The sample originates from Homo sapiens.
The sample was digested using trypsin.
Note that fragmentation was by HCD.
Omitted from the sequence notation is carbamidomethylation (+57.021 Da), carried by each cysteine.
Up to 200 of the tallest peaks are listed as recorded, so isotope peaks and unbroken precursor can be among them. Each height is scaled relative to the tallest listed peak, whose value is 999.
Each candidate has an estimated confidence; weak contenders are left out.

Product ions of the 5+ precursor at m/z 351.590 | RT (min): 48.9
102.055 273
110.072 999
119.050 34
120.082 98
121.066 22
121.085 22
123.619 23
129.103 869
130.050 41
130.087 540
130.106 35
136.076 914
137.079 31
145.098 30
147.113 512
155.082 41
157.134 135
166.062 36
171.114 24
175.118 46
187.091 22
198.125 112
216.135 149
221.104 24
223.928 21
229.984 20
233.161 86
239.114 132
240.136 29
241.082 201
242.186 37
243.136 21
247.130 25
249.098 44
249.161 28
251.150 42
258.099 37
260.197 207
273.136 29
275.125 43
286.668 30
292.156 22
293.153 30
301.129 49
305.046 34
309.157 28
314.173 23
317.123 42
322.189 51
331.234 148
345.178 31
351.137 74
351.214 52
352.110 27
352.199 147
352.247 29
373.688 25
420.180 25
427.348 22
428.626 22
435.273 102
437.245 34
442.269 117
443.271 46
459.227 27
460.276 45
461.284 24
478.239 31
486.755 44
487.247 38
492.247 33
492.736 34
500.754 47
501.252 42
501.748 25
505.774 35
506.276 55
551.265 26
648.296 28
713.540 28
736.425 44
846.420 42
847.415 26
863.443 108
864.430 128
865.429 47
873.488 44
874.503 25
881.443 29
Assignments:
m/z 147.113: y1 +K
m/z 260.197: y2 +L
m/z 331.234: y3 +A
m/z 460.276: y4 +E
m/z 736.425: y6 +YL
m/z 873.488: y7 +H
m/z 437.245: y7++
m/z 505.774: y8++ +H
m/z 216.135: b2 +KS
m/z 345.178: b3 +E
m/z 881.443: b8
m/z 129.103: y1-H2O
m/z 130.087: y1-NH3
m/z 242.186: y2-H2O
m/z 442.269: y4-H2O
m/z 198.125: b2-H2O
m/z 863.443: b8-H2O
m/z 864.430: b8-NH3
m/z 500.754: b9-H2O++
m/z 243.136: int LE
m/z 247.130: int HH-CO
m/z 251.150: int IH
m/z 273.136: int HY-CO
m/z 275.125: int HH
m/z 301.129: int HY
m/z 314.173: int LEA
m/z 322.189: int AIH
m/z 102.055: imm(E)
m/z 110.072: imm(H)
m/z 136.076: imm(Y)
m/z 130.106: y1-H2O M+1
m/z 137.079: imm(Y) M+1
m/z 443.271: y4-H2O M+1
m/z 461.284: y4 M+1
m/z 501.252: b9-H2O++ M+1
m/z 865.429: b8-NH3 M+1
Likeliest peptide: KSENTAIHHYLEALK
Reliability: 0.99
Modifications: none
Bonds covered: 9 of 14
From protein: Interferon-induced protein with tetratricopeptide repeats 5 (IFIT5, Q13325)
Observed mass: 1752.914 Da
Order not fixed by the main ion series: K1-S2, N4-I7, Y10-L11